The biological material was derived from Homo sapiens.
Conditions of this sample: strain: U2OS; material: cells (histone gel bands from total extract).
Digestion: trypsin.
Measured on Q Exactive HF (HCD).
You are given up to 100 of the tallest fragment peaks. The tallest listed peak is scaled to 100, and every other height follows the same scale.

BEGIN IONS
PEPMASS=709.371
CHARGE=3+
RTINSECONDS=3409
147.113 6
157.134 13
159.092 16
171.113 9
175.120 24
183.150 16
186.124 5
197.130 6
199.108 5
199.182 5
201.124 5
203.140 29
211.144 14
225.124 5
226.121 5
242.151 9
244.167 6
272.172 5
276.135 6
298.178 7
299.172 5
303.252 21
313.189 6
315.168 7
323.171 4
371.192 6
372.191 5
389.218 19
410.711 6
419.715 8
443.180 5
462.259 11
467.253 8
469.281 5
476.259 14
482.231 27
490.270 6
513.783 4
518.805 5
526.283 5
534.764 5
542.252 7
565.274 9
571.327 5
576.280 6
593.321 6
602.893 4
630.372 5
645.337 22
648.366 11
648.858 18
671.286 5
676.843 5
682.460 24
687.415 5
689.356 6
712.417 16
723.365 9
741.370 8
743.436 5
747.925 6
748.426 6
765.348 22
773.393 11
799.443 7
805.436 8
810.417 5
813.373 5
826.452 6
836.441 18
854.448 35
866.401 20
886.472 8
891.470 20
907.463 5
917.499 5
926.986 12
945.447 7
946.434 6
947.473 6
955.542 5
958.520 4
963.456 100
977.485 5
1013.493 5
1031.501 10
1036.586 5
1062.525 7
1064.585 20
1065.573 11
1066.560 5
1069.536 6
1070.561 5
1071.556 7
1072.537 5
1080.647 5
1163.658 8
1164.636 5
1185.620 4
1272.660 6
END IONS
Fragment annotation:
  175.120 y1
  565.274 y4
  765.348 y6
  866.401 y7
  963.456 y8
  482.231 y8 2+
  1062.525 y9
  1272.660 y11
  389.218 b3
  526.283 b4
  741.370 b7
  371.192 b7 2+
  854.448 b8
  476.259 b9 2+
  1064.585 b10
  1163.658 b11
  945.447 y8-H2O
  946.434 y8-NH3
  372.191 b3-NH3
  723.365 b7-H2O
  836.441 b8-H2O
  467.253 b9-H2O 2+
  298.178 internal VPT
Matches:
- FGK[+56.0262]HGGTIPIVPTAEFQDR (confidence 85%)
Modifications: propionylation on K3
Chemical formula: C97H148N26O28
Calculated monoisotopic mass: 2125.0956 Da
Explained intensity: 39%
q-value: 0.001
Species: Homo sapiens
Neutral mass: 2125.091 Da
Residues whose order the peaks leave open: F1-K3, G5-T7, A14-E15, F16-D18